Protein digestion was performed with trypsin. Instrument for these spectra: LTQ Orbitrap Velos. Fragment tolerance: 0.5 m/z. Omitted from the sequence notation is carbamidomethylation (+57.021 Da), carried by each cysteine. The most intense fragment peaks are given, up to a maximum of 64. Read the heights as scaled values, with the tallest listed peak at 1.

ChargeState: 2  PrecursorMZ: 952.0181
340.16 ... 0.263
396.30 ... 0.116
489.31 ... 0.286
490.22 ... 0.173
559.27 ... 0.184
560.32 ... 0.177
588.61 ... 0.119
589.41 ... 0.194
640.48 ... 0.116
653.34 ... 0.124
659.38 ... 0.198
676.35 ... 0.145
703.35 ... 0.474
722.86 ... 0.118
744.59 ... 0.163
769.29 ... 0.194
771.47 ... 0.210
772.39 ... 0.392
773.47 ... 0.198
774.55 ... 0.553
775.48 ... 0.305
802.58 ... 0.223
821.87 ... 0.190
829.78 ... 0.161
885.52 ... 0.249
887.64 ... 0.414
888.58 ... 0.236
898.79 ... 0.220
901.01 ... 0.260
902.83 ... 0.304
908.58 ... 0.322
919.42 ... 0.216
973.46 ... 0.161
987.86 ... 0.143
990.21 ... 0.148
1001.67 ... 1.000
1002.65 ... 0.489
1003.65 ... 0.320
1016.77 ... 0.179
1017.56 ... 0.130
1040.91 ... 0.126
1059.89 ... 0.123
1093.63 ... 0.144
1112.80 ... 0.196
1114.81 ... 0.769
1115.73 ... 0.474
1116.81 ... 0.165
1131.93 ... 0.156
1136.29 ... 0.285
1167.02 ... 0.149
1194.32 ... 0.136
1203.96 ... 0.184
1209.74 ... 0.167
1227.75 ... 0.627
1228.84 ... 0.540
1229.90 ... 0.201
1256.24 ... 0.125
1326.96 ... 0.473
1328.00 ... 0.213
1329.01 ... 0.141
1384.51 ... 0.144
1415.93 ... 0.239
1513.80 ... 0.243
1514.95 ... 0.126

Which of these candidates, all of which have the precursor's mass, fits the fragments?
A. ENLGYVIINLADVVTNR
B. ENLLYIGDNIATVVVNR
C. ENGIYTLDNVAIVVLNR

A
Matched ions (b and y): 14 for A, 2 for B and 3 for C.

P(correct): 99%
Ions assigned:
340.16: b3-NH3
396.30: b4-H2O
489.31: y4
559.27: b5-H2O
588.61: y5
659.38: b6-NH3
676.35: b6
703.35: y6
771.47: b7-H2O
772.39: b7-NH3
773.47: b7-NH3+i
774.55: y7
775.48: y7+i
885.52: b8-NH3
887.64: y8
888.58: y8+i
902.83: b8
1001.67: y9
1002.65: y9+i
1016.77: b9
1112.80: b10-NH3
1114.81: y10
1115.73: y10+i
1209.74: y11-H2O
1227.75: y11
1228.84: y11+i
1326.96: y12
1328.00: y12+i
1513.80: b14
1514.95: b14+i